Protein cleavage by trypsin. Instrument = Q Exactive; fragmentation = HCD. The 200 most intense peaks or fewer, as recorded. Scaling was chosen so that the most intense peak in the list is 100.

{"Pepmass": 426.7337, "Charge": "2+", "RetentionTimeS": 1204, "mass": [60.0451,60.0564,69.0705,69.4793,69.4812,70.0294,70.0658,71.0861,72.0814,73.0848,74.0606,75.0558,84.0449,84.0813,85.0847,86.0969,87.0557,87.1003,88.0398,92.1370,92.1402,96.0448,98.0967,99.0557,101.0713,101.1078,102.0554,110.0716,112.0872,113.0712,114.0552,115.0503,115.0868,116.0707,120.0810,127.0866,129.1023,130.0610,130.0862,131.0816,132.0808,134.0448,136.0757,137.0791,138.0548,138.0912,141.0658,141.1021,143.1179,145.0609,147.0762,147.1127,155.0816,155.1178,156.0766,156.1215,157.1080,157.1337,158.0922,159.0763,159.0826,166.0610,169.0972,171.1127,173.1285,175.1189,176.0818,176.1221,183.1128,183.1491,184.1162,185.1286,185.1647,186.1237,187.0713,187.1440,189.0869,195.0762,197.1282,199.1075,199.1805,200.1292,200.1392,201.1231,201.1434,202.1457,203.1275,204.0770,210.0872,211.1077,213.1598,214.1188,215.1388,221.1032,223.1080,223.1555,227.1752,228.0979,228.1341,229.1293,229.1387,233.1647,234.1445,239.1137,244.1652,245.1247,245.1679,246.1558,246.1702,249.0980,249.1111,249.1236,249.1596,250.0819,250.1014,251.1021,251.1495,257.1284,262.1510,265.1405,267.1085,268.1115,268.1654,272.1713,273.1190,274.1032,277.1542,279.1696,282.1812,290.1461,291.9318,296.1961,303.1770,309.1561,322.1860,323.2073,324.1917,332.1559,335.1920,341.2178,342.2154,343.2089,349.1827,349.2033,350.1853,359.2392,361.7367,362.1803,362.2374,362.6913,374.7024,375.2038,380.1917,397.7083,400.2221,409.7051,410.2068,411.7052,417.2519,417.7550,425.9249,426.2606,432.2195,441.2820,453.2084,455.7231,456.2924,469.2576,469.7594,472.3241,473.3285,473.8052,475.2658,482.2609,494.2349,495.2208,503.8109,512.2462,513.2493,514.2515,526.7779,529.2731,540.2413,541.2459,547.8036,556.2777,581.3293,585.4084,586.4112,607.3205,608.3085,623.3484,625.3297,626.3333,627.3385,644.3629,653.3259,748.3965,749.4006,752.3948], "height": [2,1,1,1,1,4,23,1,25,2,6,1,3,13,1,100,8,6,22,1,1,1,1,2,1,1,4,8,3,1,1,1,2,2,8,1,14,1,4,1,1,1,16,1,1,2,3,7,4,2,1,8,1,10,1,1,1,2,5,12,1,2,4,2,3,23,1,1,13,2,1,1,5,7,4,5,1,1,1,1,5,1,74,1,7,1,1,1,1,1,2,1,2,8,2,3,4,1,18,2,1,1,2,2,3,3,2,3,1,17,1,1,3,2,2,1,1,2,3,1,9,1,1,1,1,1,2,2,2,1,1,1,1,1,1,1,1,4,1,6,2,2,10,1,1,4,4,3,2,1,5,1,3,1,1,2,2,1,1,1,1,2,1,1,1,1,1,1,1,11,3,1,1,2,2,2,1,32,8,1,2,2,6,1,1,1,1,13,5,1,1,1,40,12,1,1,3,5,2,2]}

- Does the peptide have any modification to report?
  Nope.

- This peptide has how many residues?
  A total of 7 residues.

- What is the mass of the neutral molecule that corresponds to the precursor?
  Take the m/z, subtract 1.00728, multiply what remains by 2, and you get 851.453 Da.

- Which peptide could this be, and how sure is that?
  NLLYSSR
Conf.: very high, 99%
Close rivals: n/a

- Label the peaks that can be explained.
  Imm-S 60.0451
Imm-L/I 86.0969
a1 87.0557
Imm-L/I 13C 87.1003
Imm-R-NH3 112.0872
Imm-Y 136.0757
Imm-Y 13C 137.0791
y1-H2O 157.1080
y1-NH3 158.0922
y1 175.1189
y1 13C 176.1221
internal-LL-CO 199.1805
a2 200.1392
a2 13C 201.1434
a2 13C2 202.1457
b2-NH3 211.1077
internal-YS-CO 223.1080
internal-LL 227.1752
b2 228.1341
b2 13C 229.1387
y2-NH3 245.1247
internal-LY-CO 249.1596
internal-YS 251.1021
y2 262.1510
internal-LY 277.1542
b3-H2O 323.2073
b3-NH3 324.1917
y3-NH3 332.1559
b3 341.2178
y3 349.1827
y3 13C 350.1853
y4-H2O 494.2349
y4-NH3 495.2208
y4 512.2462
y4 13C 513.2493
y4 13C2 514.2515
y5-H2O 607.3205
y5-NH3 608.3085
y5 625.3297
y5 13C 626.3333
y5 13C2 627.3385

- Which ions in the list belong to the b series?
  b2 and b3.

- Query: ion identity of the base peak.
  What appears at m/z 86.0969 is Imm-L/I, namely the immonium ion of leucine or isoleucine.

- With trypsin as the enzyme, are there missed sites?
  Missed sites: 0.

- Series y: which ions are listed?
  y1, y2, y3, y4 and y5.